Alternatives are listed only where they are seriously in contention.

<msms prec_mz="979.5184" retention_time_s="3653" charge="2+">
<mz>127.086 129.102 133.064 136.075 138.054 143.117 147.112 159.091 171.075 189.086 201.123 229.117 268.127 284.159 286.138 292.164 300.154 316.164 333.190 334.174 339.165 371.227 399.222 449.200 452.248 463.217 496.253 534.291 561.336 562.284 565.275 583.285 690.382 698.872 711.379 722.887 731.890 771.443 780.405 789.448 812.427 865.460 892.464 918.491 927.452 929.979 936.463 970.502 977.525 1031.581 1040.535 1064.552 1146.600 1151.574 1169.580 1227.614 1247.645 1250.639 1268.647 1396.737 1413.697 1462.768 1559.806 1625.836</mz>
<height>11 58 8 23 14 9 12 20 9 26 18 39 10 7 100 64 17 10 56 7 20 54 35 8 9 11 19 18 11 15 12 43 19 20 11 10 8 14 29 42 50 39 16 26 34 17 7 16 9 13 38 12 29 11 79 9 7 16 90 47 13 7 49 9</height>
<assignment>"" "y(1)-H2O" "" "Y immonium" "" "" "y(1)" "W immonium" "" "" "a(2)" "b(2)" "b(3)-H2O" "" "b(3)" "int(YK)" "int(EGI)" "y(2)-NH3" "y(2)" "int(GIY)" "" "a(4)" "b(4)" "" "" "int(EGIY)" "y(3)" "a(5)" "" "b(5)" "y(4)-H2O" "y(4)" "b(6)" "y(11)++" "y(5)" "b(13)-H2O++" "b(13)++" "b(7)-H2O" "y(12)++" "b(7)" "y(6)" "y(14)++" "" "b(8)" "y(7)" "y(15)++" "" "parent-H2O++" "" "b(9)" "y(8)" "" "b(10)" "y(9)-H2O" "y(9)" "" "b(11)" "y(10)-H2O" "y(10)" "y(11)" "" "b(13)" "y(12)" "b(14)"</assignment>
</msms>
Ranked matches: {"VEGIYKVEIDTKSYWK": 0.75, "VEGLYKVELDTKSYWK": 0.20}

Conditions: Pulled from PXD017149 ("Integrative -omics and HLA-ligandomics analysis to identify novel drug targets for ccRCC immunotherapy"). Sample origin: Homo sapiens. These are peptides measured without any protease digest. Spectra were recorded on LTQ Orbitrap using HCD fragmentation.